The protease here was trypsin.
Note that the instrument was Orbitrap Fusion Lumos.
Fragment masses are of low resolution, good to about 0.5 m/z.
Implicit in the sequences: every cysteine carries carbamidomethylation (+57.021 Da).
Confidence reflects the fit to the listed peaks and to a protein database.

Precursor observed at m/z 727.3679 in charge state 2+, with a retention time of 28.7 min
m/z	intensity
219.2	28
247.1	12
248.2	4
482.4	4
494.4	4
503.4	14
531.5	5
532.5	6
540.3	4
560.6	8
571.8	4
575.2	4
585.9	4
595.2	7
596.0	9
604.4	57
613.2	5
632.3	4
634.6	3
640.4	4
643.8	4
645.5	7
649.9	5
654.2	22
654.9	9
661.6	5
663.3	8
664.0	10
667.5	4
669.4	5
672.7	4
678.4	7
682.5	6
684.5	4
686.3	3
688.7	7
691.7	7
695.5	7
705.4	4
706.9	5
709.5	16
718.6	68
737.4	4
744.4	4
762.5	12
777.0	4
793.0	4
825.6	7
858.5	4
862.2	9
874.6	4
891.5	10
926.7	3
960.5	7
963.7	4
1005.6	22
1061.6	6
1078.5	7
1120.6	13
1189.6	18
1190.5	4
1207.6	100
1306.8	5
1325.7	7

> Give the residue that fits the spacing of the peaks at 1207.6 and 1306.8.
Measured gap 99.2 versus residue mass 99.1: a match to valine (V).

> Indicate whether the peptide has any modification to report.
No reportable modification.

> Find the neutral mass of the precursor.
Taking the proton mass 1.00728 off the m/z and then multiplying by 2 gives 1452.721 Da.

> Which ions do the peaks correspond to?
248.2 y2 +TK; 532.5 y4 +RK; 762.5 y6 +TE; 891.5 y7 +E; 1005.6 y8 +N; 503.4 y8++; 1120.6 y9 +D; 560.6 y9++; 1207.6 y10 +S; 604.4 y10++; 1306.8 y11 +V; 247.1 b2 +FV; 1078.5 b9; 744.4 y6-H2O; 874.6 y7-NH3; 1061.6 b9-NH3; 219.2 a2; 654.2 y11++ or b11++; 1189.6 b10-NH3 or y10-H2O; 718.6 precursor-H2O++

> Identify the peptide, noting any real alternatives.
FVSDNETERKTK
Confidence in the match: 99%
Could also be: none close

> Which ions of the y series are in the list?
y2, y4, y6, y7, y8, y9, y10 and y11.

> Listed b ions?
b2 and b9.

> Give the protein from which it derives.
M-AAA protease-interacting protein 1, mitochondrial (MAIP1, A0A6J0TRR2), residues 212 to 223.